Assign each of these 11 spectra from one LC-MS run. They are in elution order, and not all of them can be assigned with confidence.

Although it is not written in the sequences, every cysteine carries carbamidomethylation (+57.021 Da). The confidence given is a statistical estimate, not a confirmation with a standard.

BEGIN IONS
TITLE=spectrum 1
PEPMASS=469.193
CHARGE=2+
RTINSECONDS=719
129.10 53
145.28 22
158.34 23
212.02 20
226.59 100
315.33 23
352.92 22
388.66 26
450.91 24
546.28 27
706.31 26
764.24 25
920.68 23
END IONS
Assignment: ACCHAYR - very likely
Calculated mass: 936.3694 Da
Assignments:
ion	m/z
y4	546.28
y5	706.31

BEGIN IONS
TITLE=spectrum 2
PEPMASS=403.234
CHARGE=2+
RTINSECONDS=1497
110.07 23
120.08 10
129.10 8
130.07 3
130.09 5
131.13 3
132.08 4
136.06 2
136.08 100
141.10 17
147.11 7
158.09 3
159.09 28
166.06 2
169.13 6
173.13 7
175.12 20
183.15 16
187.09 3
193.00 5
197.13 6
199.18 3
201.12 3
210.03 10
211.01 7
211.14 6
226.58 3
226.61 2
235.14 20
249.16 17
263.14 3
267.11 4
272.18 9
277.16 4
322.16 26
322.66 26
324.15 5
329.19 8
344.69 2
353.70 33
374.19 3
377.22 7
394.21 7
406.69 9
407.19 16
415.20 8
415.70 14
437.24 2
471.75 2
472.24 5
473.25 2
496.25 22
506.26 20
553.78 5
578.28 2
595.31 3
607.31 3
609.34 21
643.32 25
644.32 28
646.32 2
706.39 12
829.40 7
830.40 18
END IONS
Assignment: VPLSSFR - very likely
Calculated mass: 804.4494 Da
Assignments:
ion	m/z
y1	175.12
y4	496.25
y5	609.34
y6	706.39
y6++	353.70
b2	197.13
y1-NH3	158.09
y6-H2O++	344.69
a2	169.13
immonium F	120.08
Apparently also in the isolation window: VYLWHETTR [z=3] - b2 263.14, y3 377.22, y4 506.26, y5 643.32, y6 829.40

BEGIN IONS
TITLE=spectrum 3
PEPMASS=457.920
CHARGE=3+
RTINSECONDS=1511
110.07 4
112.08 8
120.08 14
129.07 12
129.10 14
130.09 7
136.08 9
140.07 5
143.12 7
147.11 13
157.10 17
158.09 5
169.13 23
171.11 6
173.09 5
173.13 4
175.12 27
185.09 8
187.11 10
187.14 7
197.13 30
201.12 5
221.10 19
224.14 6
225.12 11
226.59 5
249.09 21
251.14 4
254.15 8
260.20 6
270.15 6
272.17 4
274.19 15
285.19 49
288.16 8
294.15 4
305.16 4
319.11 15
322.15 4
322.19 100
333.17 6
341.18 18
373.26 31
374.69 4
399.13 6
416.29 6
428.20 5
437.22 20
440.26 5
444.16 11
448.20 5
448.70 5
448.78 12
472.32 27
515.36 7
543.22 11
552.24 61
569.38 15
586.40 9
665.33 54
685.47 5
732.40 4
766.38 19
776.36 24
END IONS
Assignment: IPCAVVSNLDRK - toss-up
Assignments:
ion	m/z
y1	147.11
y6	732.40
y1-H2O	129.10
y1-NH3	130.09

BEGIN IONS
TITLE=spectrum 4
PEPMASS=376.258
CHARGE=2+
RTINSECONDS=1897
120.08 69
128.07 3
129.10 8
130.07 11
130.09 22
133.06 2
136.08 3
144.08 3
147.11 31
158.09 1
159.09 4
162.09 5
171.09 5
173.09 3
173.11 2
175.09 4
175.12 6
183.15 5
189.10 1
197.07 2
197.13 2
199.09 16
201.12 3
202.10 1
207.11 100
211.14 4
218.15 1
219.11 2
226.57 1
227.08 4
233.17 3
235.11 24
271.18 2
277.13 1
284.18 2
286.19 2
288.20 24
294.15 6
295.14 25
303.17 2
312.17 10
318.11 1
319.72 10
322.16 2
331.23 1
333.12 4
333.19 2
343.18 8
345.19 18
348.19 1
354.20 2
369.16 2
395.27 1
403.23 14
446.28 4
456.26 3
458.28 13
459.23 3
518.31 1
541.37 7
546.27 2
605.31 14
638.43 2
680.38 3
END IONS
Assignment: LPPLLAK - likely
Assignments:
ion	m/z
y1	147.11
y2	218.15
y3	331.23
y5	541.37
y6	638.43
y6++	319.72
b2	211.14
y1-H2O	129.10
y1-NH3	130.09
y2-NH3	201.12
a2	183.15

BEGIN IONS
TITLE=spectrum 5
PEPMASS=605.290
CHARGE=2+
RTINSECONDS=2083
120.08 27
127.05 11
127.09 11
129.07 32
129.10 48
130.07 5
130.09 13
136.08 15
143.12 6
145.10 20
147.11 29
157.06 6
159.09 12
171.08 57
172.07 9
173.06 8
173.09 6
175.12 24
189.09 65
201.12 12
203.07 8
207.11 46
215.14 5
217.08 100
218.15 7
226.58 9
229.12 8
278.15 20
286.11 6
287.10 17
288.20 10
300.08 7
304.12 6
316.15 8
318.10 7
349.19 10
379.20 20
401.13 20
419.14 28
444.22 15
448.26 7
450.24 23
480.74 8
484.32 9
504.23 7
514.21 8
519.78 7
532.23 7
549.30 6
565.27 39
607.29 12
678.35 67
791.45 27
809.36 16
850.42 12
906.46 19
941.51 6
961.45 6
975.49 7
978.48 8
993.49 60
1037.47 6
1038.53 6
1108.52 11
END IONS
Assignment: TDSDIIDATMK - near certain
Calculated mass: 1208.5595 Da
Assignments:
ion	m/z
y1	147.11
y2	278.15
y3	379.20
y4	450.24
y5	565.27
y6	678.35
y8	906.46
y9	993.49
y10	1108.52
b2	217.08
b3	304.12
b4	419.14
y1-H2O	129.10
y1-NH3	130.09
y9-H2O	975.49
b3-H2O	286.11
b4-H2O	401.13
a2	189.09
int AT-CO	145.10
int AT	173.09
int DI-CO	201.12
int DS	203.07
int DI	229.12
int DSD-H2O	300.08
int SDI	316.15
int DSD	318.10

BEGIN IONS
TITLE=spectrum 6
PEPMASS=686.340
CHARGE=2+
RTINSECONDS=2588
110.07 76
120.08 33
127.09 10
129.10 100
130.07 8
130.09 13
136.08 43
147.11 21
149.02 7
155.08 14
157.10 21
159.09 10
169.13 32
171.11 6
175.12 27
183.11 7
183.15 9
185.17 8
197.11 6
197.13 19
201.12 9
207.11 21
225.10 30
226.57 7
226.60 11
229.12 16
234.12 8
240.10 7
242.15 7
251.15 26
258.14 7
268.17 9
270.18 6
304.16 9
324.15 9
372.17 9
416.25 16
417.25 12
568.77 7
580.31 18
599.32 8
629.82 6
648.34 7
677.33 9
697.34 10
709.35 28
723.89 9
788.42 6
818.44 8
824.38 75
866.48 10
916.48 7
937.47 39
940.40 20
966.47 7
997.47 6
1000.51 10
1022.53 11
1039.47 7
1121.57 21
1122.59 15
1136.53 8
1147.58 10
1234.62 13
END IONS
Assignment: HSFPDLWNVEK - near certain
Calculated mass: 1370.6619 Da
Assignments:
ion	m/z
y1	147.11
y6	788.42
y8	1000.51
y9	1147.58
y10	1234.62
b2	225.10
b3	372.17
b6	697.34
b8	997.47
y1-H2O	129.10
y1-NH3	130.09
y2-H2O	258.14
a2	197.11
precursor-H2O++	677.33
immonium H	110.07
immonium F	120.08
immonium W	159.09

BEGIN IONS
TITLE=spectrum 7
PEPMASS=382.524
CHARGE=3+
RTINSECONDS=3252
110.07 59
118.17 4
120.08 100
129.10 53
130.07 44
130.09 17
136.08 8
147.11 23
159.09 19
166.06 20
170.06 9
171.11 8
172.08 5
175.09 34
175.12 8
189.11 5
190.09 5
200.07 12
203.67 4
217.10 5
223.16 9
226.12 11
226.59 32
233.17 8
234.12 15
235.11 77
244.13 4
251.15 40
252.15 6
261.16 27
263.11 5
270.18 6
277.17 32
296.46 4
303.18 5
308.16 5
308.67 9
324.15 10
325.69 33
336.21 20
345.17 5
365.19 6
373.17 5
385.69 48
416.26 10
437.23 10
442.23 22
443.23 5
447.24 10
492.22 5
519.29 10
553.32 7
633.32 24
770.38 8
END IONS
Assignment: DFLHWWNK - near certain
Calculated mass: 1144.5454 Da
Assignments:
ion	m/z
y1	147.11
y2	261.16
y3	447.24
y4	633.32
y5	770.38
y5++	385.69
y6++	442.23
b2	263.11
y1-H2O	129.10
y1-NH3	130.09
y2-NH3	244.13
a2	235.11
int LH-CO	223.16
int LH	251.15
int HW	324.15
int LHW	437.23
immonium H	110.07
immonium F	120.08
immonium W	159.09

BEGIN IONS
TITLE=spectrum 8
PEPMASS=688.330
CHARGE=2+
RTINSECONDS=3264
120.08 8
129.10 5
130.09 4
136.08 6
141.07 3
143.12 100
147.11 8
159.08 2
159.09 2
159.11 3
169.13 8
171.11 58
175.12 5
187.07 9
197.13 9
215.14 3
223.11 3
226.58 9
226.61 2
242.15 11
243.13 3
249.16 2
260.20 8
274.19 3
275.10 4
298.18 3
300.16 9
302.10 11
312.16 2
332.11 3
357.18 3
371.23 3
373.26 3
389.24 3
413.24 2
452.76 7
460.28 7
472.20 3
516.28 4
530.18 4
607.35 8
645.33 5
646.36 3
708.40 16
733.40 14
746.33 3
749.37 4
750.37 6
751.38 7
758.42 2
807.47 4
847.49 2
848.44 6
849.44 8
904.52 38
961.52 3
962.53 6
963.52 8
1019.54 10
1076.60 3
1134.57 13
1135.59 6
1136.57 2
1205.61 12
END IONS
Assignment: (-17.03)-QSTDDISCIVVR - very likely
Calculated mass: 1374.6449 Da
Assignments:
ion	m/z
y1	175.12
y2	274.19
y3	373.26
y6	733.40
y8	961.52
b5	530.18
Apparently also in the isolation window: GLELLVSEGESIK [z=2] - y1 147.11, b2 171.11, y2 260.20, b3 300.16, b4 413.24, y7 749.37, y8 848.44

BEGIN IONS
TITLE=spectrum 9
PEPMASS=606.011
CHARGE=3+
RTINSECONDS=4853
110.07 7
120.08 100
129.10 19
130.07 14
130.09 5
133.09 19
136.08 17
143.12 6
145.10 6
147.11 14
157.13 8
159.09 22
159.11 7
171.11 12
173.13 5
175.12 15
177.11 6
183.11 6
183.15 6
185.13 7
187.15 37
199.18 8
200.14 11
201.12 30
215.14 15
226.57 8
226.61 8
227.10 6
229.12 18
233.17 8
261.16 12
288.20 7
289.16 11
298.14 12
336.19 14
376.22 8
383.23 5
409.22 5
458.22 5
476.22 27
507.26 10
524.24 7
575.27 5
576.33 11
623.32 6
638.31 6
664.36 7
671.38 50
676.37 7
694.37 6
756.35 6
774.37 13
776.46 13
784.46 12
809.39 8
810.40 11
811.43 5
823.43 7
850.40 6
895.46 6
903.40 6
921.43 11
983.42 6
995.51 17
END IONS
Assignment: DLVALTNEALSISITQK - very likely
Calculated mass: 1814.9989 Da
Assignments:
ion	m/z
y1	147.11
y3	376.22
y5	576.33
y7	776.46
b2	229.12
y1-H2O	129.10
y1-NH3	130.09
a2	201.12
Apparently also in the isolation window: WAM(+15.99)LGAAGFIIPEALNK [z=3] - y2 261.16, y6 671.38, b8 774.37, y7 784.46, b9 921.43

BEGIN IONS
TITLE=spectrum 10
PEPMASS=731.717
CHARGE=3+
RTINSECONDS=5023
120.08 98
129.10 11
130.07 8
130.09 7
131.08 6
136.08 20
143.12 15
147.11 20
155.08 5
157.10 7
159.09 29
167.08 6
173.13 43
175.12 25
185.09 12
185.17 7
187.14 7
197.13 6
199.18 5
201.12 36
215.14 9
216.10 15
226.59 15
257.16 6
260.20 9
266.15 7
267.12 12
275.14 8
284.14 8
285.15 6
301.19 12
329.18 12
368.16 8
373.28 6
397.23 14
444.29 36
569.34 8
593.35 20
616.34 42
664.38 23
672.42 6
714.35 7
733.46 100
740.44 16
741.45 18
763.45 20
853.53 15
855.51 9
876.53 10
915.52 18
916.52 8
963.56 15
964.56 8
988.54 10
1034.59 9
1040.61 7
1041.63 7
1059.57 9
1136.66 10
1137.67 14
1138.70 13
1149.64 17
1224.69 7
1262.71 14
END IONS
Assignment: SAGILTESEGSFVNEAVELLK - very likely
Calculated mass: 2192.1212 Da
Assignments:
ion	m/z
y1	147.11
y2	260.20
y3	373.28
y3++	187.14
y6	672.42
y8	915.52
b3	216.10
b4	329.18
y1-H2O	129.10
y1-NH3	130.09
y11-NH3++	616.34
a2	131.08
a4	301.19
immonium F	120.08

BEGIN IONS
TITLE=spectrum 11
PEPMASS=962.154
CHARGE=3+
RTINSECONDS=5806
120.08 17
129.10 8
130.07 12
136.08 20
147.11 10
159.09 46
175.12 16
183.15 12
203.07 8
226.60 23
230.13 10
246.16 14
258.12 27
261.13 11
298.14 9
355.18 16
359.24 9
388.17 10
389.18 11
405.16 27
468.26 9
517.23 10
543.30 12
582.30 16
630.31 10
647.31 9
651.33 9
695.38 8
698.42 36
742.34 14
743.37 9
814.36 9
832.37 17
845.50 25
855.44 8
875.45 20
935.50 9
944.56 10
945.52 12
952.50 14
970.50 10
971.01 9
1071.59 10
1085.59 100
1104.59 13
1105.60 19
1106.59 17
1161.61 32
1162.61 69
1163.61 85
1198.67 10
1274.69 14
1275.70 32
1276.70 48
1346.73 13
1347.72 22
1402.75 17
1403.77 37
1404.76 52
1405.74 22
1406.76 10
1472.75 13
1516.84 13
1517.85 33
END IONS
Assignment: DSIDSSQVLPAWLNCLPISNDVLEAK - very likely
Calculated mass: 2883.4324 Da
Assignments:
ion	m/z
y1	147.11
y8	875.45
y10	1085.59
y10++	543.30
y11	1198.67
y13	1472.75
y17++	970.50
b2	203.07
b8	832.37
y1-H2O	129.10
b3-H2O	298.14
b8-H2O	814.36
int PAW	355.18
int LNC	388.17
int LPAW	468.26
int PAWLN	582.30
int PAWLNC	742.34
immonium W	159.09

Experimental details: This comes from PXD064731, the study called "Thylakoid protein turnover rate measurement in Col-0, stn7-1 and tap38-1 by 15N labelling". The sample was sourced from Arabidopsis thaliana. Sample conditions: strain: Col-0; genotype: wild type; treatment: 15N metabolic labelling. Proteins were subjected to digestion with trypsin. Instrument: Orbitrap Exploris 240, HCD.